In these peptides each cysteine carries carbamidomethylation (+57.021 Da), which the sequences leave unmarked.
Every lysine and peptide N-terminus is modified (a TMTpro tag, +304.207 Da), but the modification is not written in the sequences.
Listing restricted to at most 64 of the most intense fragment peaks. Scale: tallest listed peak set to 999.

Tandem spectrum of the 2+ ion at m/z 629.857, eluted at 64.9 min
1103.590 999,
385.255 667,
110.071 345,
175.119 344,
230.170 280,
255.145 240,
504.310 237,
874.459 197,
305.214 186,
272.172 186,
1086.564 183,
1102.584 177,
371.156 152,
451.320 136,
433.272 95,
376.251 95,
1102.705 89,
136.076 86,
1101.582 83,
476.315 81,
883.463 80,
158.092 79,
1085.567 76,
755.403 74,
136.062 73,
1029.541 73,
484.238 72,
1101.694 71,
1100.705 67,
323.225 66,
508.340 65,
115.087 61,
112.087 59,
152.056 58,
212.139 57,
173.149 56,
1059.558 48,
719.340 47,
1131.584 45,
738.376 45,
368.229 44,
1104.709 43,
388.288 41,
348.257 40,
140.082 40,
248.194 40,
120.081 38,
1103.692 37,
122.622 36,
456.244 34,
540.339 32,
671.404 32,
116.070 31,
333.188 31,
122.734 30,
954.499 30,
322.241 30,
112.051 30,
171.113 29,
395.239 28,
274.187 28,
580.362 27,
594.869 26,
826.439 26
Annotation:
mz,ion
175.119,y1
272.172,y2
385.255,y3
755.403,y7
826.439,y8
883.463,y9
376.251,b1
433.272,b2
504.310,b3
874.459,b7
158.092,y1-NH3
255.145,y2-NH3
368.229,y3-NH3
738.376,y7-NH3
348.257,a1
476.315,a3
371.156,PTGD internal
484.238,PTGDL internal
112.087,R-NH3 immonium
305.214,whole tag
Top candidate: AGAPTGDLPR
P(correct): 99%
Modified residues: only the fixed ones; Elemental formula: C48[13C]7H92N14[15N]2O17; Bonds covered: 6 of 9; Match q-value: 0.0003; Species: Homo sapiens; Stretches of unproven order: P4-D7

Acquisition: The sample originates from Homo sapiens. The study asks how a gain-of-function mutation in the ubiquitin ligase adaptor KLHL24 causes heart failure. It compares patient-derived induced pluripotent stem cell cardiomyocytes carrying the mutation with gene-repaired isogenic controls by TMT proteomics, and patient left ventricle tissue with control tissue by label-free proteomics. Digestion protease: trypsin. Note that the data were acquired on Orbitrap Exploris 480 with HCD fragmentation.